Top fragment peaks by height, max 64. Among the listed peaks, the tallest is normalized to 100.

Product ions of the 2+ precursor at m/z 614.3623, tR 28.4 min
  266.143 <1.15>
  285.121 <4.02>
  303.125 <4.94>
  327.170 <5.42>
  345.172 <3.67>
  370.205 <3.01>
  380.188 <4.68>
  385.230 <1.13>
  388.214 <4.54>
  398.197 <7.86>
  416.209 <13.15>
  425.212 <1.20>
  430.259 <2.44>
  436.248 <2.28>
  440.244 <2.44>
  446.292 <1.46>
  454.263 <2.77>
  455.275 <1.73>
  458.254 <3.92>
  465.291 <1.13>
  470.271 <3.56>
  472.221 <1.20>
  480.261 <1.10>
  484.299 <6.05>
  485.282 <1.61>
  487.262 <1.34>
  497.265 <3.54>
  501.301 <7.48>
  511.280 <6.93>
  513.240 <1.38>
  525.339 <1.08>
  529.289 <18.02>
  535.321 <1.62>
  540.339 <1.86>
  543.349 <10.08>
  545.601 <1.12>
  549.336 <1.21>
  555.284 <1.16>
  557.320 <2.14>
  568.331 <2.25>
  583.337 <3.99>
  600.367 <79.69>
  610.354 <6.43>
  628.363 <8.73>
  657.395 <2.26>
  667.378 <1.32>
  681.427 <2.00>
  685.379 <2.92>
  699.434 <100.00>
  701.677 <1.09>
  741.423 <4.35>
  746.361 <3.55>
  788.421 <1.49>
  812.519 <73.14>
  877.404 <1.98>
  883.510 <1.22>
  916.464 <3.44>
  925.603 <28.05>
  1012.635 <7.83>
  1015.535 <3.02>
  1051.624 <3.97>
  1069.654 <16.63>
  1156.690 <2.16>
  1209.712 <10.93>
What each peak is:
y7: 699.434
y6: 600.367
y8: 812.519
y9: 925.603
b6: 529.289
y11: 1069.654
b5: 416.209
y5: 543.349
b7: 628.363
b5-H2O: 398.197
y10: 1012.635
a6: 501.301
b6-H2O: 511.280
b7-H2O: 610.354
b4: 303.125
a5: 388.214
b4-H2O: 285.121
y6-NH3: 583.337
y11-H2O: 1051.624
internal-SGSL: 345.172
b8: 685.379
y12: 1156.690
y7-H2O: 681.427
y11^2+: 535.321
y4: 446.292
b8-H2O: 667.378
y5-H2O: 525.339
Proposed sequence: ASGSLIVGPSIVK (confidence 0.99)
Precursor error: -10.9 ppm
Cleavages seen: 9 of 12
Organism: Periconia digitata
Termini: one end was not made by the enzyme
Order not fixed by the main ion series: S10-K13

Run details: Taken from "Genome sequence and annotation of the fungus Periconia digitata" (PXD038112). organism=Periconia digitata. Recorded for this sample: strain: Y3 (CNCM I-4278); material: mycelium. The protease here was trypsin. Instrument = timsTOF Pro.